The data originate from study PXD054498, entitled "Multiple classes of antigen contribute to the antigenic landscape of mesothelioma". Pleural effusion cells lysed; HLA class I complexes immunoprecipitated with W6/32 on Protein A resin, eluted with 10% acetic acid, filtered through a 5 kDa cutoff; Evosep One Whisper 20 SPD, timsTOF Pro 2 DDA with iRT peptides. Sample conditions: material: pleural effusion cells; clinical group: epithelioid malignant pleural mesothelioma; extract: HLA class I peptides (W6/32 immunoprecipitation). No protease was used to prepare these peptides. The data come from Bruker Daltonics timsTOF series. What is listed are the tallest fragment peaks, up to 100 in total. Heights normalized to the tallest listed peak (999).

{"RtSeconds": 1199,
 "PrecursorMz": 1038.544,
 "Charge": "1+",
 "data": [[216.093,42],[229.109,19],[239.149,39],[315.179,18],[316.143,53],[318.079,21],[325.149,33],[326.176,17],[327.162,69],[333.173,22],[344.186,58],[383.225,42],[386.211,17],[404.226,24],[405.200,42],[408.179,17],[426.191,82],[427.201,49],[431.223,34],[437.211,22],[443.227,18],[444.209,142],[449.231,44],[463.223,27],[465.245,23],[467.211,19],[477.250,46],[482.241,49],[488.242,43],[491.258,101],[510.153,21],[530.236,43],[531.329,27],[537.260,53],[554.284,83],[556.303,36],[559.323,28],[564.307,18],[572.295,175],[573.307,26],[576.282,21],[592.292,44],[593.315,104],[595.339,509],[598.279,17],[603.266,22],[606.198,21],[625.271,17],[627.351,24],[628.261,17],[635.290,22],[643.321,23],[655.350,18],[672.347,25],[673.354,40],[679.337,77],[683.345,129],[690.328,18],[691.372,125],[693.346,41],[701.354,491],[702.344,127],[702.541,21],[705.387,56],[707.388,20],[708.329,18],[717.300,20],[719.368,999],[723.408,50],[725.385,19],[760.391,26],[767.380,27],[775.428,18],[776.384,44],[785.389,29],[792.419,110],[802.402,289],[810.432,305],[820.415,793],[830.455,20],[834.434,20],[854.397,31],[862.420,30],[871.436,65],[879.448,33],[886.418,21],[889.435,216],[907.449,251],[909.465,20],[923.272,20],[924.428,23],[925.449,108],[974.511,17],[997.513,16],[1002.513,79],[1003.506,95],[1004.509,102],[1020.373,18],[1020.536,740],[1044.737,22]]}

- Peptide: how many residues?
  Peptide length = 9 residues.

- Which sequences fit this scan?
  EVSQKFTSI (very high)

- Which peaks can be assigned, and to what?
  216.093,internal-SQ
316.143,b(3)
326.176,internal-SQK-H2O
344.186,internal-SQK
404.226,internal-QKF
426.191,b(4)-H2O
427.201,b(4)-H2O M+1
444.209,b(4)
449.231,y(4)-H2O
491.258,internal-SQKF
554.284,b(5)-H2O
572.295,b(5)
573.307,b(5) M+1
595.339,y(5)
691.372,a(6)
701.354,b(6)-H2O
702.344,b(6)-NH3
705.387,y(6)-H2O
719.368,b(6)
723.408,y(6)
792.419,y(7)-H2O
802.402,b(7)-H2O
810.432,y(7)
820.415,b(7)
879.448,a(8)
889.435,b(8)-H2O
907.449,b(8)
1020.536,p-H2O

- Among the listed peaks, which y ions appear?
  y5, y6 and y7.

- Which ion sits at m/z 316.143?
  Peak at m/z 316.143, assigned b(3): the first 3 residues (EVS), charge 1+.

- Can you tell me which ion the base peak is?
  At m/z 719.368: b(6), corresponding to the first 6 residues (EVSQKF), charge 1+.